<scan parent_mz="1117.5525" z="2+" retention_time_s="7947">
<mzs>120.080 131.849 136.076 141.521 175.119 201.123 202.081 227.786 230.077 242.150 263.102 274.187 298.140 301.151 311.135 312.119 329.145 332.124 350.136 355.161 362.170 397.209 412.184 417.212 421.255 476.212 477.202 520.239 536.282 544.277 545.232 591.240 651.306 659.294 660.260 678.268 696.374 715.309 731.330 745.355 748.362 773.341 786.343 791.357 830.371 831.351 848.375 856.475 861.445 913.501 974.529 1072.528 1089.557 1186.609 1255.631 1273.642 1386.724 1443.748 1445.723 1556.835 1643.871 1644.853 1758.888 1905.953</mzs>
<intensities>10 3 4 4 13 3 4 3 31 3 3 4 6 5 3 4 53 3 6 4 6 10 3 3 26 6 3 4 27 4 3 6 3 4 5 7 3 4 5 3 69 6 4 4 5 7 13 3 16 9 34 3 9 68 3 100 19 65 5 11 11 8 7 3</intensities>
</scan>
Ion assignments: y1+ (175.12) | y2+ (274.19) | y3+ (421.26) | y4+ (536.28) | y5+ (651.31) | y6+ (748.36) | y7+ (861.45) | y8+ (974.53) | y9+ (1089.56) | y10+ (1186.61) | y11+ (1273.64) | y12+ (1386.72) | y13+ (1443.75) | y14+ (1556.84) | y15+ (1643.87) | y16+ (1758.89) | y17+ (1905.95) | b2+ (230.08) | b3+ (329.15) | b4+ (476.21) | b5+ (591.24) | b6+ (678.27) | b7+ (791.36) | b8+ (848.38) | y6-NH3+ (731.33) | y9-NH3+ (1072.53) | y11-H2O+ (1255.63) | b3-H2O+ (311.14) | b3-NH3+ (312.12) | b6-H2O+ (660.26) | b7-H2O+ (773.34) | b8-H2O+ (830.37) | b8-NH3+ (831.35) | a2+ (202.08) | a3+ (301.15) | int(SL) (201.12) | int(FD) (263.10) | int(FDS-H2O) (332.12) | int(FDS) (350.14) | int(DVF) (362.17) | Imm-F (120.08)
Sequence: NDVFDSLGISPDLLPDDFVR
Probability: 0.99
Other possibilities: none
Modified residues: none
Formula: C100H152N24O34
Calculated monoisotopic mass: 2233.0903 Da
Share of listed intensity explained: 87%
From protein: SUMO-activating enzyme subunit 1 (Sae1, Q9R1T2)
Position in protein: 278-297
Species: Mus musculus
Order taken from the database: N1-D2

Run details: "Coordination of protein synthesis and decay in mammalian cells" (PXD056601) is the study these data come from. The origin of the sample is Mus musculus. Cleaved with trypsin. The instrument was Orbitrap Exploris 480, and the fragmentation method was HCD.